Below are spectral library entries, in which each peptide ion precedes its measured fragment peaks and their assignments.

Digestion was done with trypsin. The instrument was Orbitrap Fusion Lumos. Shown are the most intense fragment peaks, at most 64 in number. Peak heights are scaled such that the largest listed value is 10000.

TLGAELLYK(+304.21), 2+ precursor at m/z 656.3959
mz=187.144 | relInt=1959 | id=a2
mz=201.087 | relInt=480 | id=internal-AE
mz=215.139 | relInt=1449 | id=b2
mz=226.816 | relInt=1515
mz=226.832 | relInt=497
mz=232.176 | relInt=584
mz=243.134 | relInt=448 | id=internal-EL
mz=254.150 | relInt=484 | id=b3-H2O
mz=258.108 | relInt=1462 | id=internal-GAE
mz=272.160 | relInt=2201 | id=b3
mz=305.214 | relInt=755 | id=tag ion
mz=314.171 | relInt=464 | id=internal-AEL
mz=315.203 | relInt=355 | id=a4
mz=325.187 | relInt=543 | id=b4-H2O
mz=326.171 | relInt=631
mz=341.145 | relInt=317
mz=343.197 | relInt=1221 | id=b4
mz=353.181 | relInt=320
mz=371.193 | relInt=1204 | id=internal-LGAE
mz=388.289 | relInt=379
mz=411.260 | relInt=352
mz=426.234 | relInt=256
mz=439.254 | relInt=288
mz=450.317 | relInt=348
mz=451.319 | relInt=6050 | id=y1
mz=454.228 | relInt=1311 | id=b5-H2O
mz=456.281 | relInt=430
mz=472.239 | relInt=908 | id=b5
mz=484.274 | relInt=316
mz=539.318 | relInt=279
mz=540.302 | relInt=429
mz=549.304 | relInt=239
mz=550.281 | relInt=146
mz=557.330 | relInt=272 | id=a6
mz=560.372 | relInt=143
mz=567.312 | relInt=945 | id=b6-H2O
mz=585.325 | relInt=565 | id=b6
mz=588.379 | relInt=154
mz=613.376 | relInt=295
mz=614.383 | relInt=10000 | id=y2
mz=662.396 | relInt=159
mz=727.467 | relInt=5195 | id=y3
mz=839.453 | relInt=151
mz=840.549 | relInt=1951 | id=y4
mz=951.570 | relInt=173
mz=969.592 | relInt=981 | id=y5
mz=973.498 | relInt=149
mz=981.592 | relInt=143
mz=1040.364 | relInt=151
mz=1097.651 | relInt=818 | id=y7
mz=1155.984 | relInt=170
Match confidence: 99%

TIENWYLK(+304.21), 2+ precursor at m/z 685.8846
mz=187.144 | relInt=4045 | id=a2
mz=215.139 | relInt=1942 | id=b2
mz=221.085 | relInt=639
mz=226.082 | relInt=594 | id=internal-EN-H2O
mz=226.821 | relInt=7773
mz=230.170 | relInt=562
mz=232.177 | relInt=894
mz=243.414 | relInt=618
mz=244.093 | relInt=1306 | id=internal-EN
mz=258.108 | relInt=1191
mz=273.133 | relInt=536
mz=304.161 | relInt=1760
mz=305.213 | relInt=2600 | id=tag ion
mz=344.181 | relInt=1069 | id=b3
mz=355.069 | relInt=967
mz=357.069 | relInt=1199
mz=359.028 | relInt=1672
mz=361.027 | relInt=1707
mz=376.287 | relInt=681
mz=388.287 | relInt=1639
mz=404.284 | relInt=649
mz=430.173 | relInt=748 | id=internal-ENW
mz=451.319 | relInt=10000 | id=y1
mz=458.224 | relInt=922 | id=b4
mz=479.739 | relInt=666
mz=496.243 | relInt=1206
mz=513.229 | relInt=961
mz=530.255 | relInt=838
mz=543.319 | relInt=772
mz=548.373 | relInt=1002
mz=564.403 | relInt=9116 | id=y2
mz=576.368 | relInt=887
mz=579.381 | relInt=625
mz=598.856 | relInt=540
mz=599.282 | relInt=822
mz=644.299 | relInt=1065 | id=b5
mz=677.372 | relInt=770 | id=precursor-NH3(2+)
mz=695.404 | relInt=1818
mz=719.402 | relInt=615
mz=727.465 | relInt=6802 | id=y3
mz=745.446 | relInt=904
mz=766.437 | relInt=551
mz=775.431 | relInt=1646
mz=810.468 | relInt=639
mz=861.485 | relInt=1539
mz=888.515 | relInt=656
mz=913.547 | relInt=1420 | id=y4
mz=968.439 | relInt=1392
mz=1027.583 | relInt=533 | id=y5
mz=1193.549 | relInt=618
mz=1210.569 | relInt=4919
mz=1215.613 | relInt=1648
mz=1216.598 | relInt=1147
mz=1217.605 | relInt=1940
Match confidence: 99%

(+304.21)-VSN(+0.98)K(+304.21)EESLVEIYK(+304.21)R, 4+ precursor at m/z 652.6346
mz=211.026 | relInt=369
mz=223.107 | relInt=704
mz=226.810 | relInt=707
mz=226.825 | relInt=6854
mz=230.170 | relInt=682
mz=233.181 | relInt=449
mz=288.202 | relInt=380
mz=305.214 | relInt=1366 | id=tag ion
mz=366.130 | relInt=600
mz=388.288 | relInt=1090
mz=404.282 | relInt=1514 | id=b1
mz=418.298 | relInt=602
mz=423.940 | relInt=377
mz=442.287 | relInt=3090 | id=y4(2+)
mz=451.319 | relInt=3297
mz=471.221 | relInt=663
mz=472.231 | relInt=392
mz=491.316 | relInt=616 | id=b2
mz=505.293 | relInt=830
mz=522.355 | relInt=780
mz=539.329 | relInt=1974
mz=562.354 | relInt=592
mz=584.347 | relInt=724 | id=b5(2+)
mz=590.394 | relInt=658 | id=y2-NH3
mz=594.380 | relInt=1425
mz=595.325 | relInt=728
mz=596.323 | relInt=1459
mz=606.344 | relInt=2515 | id=b3
mz=648.867 | relInt=1084 | id=b6(2+)
mz=668.066 | relInt=3356 | id=y11(3+)
mz=692.384 | relInt=1379 | id=b7(2+)
mz=694.375 | relInt=744
mz=706.744 | relInt=765
mz=708.408 | relInt=663
mz=709.408 | relInt=1753
mz=735.419 | relInt=1746 | id=y13(3+)
mz=748.929 | relInt=945 | id=b8(2+)
mz=753.457 | relInt=818 | id=y3-NH3
mz=792.454 | relInt=912
mz=798.460 | relInt=711 | id=b9(2+)
mz=816.132 | relInt=10000
mz=818.137 | relInt=8664
mz=839.450 | relInt=2018
mz=907.476 | relInt=747
mz=921.030 | relInt=1237
mz=924.038 | relInt=1094
mz=938.525 | relInt=437
mz=979.038 | relInt=426
mz=1005.749 | relInt=422
mz=1012.621 | relInt=631 | id=y5
mz=1022.052 | relInt=821
mz=1024.569 | relInt=497
mz=1025.557 | relInt=496
mz=1072.092 | relInt=573
mz=1134.616 | relInt=1518
mz=1143.122 | relInt=3802
mz=1148.137 | relInt=2167
mz=1149.643 | relInt=2281
mz=1204.580 | relInt=1141
mz=1693.945 | relInt=546
mz=2277.756 | relInt=426
Match confidence: 99%